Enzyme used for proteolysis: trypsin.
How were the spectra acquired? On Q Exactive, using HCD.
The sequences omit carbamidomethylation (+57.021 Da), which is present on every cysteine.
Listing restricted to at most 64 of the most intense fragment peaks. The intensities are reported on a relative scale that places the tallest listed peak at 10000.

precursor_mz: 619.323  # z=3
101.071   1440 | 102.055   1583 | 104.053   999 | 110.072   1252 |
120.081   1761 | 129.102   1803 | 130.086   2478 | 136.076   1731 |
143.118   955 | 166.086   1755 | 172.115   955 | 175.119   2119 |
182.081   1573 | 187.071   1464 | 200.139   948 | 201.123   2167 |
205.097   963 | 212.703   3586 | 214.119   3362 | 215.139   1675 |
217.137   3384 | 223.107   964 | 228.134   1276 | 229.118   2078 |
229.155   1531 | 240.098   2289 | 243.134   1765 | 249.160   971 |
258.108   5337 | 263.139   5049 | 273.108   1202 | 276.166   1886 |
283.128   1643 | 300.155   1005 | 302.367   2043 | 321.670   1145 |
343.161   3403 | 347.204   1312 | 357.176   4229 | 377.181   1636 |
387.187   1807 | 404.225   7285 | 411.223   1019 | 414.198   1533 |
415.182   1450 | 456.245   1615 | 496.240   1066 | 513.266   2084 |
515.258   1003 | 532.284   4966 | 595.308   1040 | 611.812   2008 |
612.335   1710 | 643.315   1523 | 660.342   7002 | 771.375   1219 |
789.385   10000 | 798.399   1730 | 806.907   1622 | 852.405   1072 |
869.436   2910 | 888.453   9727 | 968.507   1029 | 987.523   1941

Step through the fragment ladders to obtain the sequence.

Neutral precursor mass: 1854.947 Da, from m/z 619.323 at charge 3+.

Reading from the C-terminal end, the y series starts at water plus a proton (19.018):
y1 175.119: +156.101 = R
y2 276.166: +101.047 = T
y3 347.204: +71.038 = A
y4 404.225: +57.021 = G
y5 532.284: +128.059 = Q
y6 660.342: +128.058 = Q
y7 789.385: +129.043 = a gap consistent with E
y8 888.453: +99.068 = V
y9 987.523: +99.070 = V
MH+ - last y ion: 868.43 = a gap (residues unknown)

b-ion series, N-terminus onward, starting at 1.007 (a proton):
b2 214.119: +213.112 = possibly G + R, or N + V (order not shown)
b3 343.161: +129.042 = E
b4 456.245: +113.084 = L/I
b5 513.266: +57.021 = G
b6 612.335: +99.069 = V
b? 798.399: +186.064 = possibly W, or A + D, or E + G (order not shown)
b? 869.436: +71.037 = A
b? 968.507: +99.071 = V

From these steps alone: [213.112]ELGV[186.064]AVV[129.043]QQGATR. Leu and Ile weigh the same, so both are written L.

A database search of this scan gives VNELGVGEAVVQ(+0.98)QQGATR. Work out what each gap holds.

The gap of 213.112 is VN, calculated 213.111.
The gap of 186.064 is GE, calculated 186.064.
The gap of 129.043 is Q(+0.98), calculated 129.043.
Whole peptide: calculated 1854.944 Da, measured 1854.947.

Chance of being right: 99%
Marked peaks: y1+ = 175.119 | y2+ = 276.166 | y3+ = 347.204 | y4+ = 404.225 | y5+ = 532.284 | y6+ = 660.342 | y7+ = 789.385 | y8+ = 888.453 | y9+ = 987.523 | b2+ = 214.119 | b3+ = 343.161 | b4+ = 456.245 | b5+ = 513.266 | b6+ = 612.335 | b8+ = 798.399 | b9+ = 869.436 | b10+ = 968.507 | y5-NH3+ = 515.258 | y6-NH3+ = 643.315 | y6-H2O++ = 321.670 | y7-H2O+ = 771.375 | b5-NH3+ = 496.240 | b6-NH3+ = 595.308 | b9-NH3+ = 852.405 | internal GE = 187.071 | internal VQ(+0.98)-CO = 201.123 | internal EL-CO = 215.139 | internal VQ(+0.98) = 229.118 | internal EL = 243.134 | internal Q(+0.98)Q = 258.108 | internal ELG = 300.155 | internal NEL = 357.176 | internal NELG = 414.198 | Imm-Q = 101.071 | Imm-E = 102.055